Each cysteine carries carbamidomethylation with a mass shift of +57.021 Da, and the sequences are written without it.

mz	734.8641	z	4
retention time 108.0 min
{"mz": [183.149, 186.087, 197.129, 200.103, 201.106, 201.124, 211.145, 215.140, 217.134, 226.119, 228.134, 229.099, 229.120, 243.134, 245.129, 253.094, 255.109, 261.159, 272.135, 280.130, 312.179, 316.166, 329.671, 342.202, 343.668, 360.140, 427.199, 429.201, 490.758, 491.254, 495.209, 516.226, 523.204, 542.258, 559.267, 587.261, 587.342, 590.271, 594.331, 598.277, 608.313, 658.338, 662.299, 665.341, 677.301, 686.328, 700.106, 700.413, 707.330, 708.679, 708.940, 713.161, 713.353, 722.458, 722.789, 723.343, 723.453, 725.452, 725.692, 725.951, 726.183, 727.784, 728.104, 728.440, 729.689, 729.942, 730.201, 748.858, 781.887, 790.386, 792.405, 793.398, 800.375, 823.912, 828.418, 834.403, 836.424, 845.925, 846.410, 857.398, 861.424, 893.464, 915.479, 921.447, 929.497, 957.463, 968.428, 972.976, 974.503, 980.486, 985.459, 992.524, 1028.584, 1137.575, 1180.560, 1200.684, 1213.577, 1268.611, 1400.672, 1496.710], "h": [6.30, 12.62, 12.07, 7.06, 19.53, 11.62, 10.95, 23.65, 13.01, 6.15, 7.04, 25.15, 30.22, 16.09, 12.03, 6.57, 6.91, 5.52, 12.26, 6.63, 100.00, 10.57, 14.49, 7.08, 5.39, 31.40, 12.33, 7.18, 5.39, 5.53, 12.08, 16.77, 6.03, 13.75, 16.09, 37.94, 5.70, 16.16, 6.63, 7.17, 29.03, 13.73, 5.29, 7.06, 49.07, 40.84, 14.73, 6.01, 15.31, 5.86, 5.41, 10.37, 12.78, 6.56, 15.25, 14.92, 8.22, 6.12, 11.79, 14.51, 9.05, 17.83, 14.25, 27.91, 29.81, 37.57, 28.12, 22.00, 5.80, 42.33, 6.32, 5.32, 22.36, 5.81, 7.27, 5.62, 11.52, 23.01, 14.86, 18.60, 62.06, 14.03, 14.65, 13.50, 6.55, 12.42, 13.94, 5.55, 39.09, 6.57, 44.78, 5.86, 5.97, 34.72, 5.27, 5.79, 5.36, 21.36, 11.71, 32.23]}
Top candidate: DRPM(+15.99)AVNGQVEILPMMYLALSYDHR via the M+1 peak - fairly high, 90%
Modified residues: oxidation on M4
Chemical formula: C128H203N35O38S3
Share of listed intensity explained: 59%
Observed mass: 2935.427 Da (M+1 peak)
Stretches of unproven order: D1-R2, P3-M4, V10-E11, P14-M15, H24-R25
Annotated peaks: {"183.149": "int LP-CO", "186.087": "int GQ", "201.106": "int PM-CO", "201.124": "int LS", "211.145": "int LP", "215.140": "int EI-CO", "228.134": "int QV", "229.099": "int PM", "229.120": "int VE", "243.134": "int EI", "253.094": "int DH", "255.109": "b2-NH3", "272.135": "b2", "312.179": "y2", "342.202": "int VEI", "343.668": "b6^2", "360.140": "int PMM", "427.199": "y3", "429.201": "b8^2", "516.226": "b4", "523.204": "int PMMY", "559.267": "a5", "587.261": "b5", "590.271": "y4", "598.277": "b11-H2O^2", "658.338": "a6", "677.301": "y5", "686.328": "b6", "707.330": "int PMMYLA", "748.858": "y12^2", "790.386": "y6", "793.398": "b8-CH4SO", "800.375": "b7", "857.398": "b8", "861.424": "y7", "957.463": "a9", "968.428": "b9-NH3", "974.503": "y8", "985.459": "b9", "1137.575": "y9", "1213.577": "b11", "1268.611": "y10", "1496.710": "y12"}

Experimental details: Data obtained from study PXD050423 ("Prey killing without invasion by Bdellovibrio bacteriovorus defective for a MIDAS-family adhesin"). For digestion, trypsin was used. MS2 spectra: HCD, acquired on Q Exactive.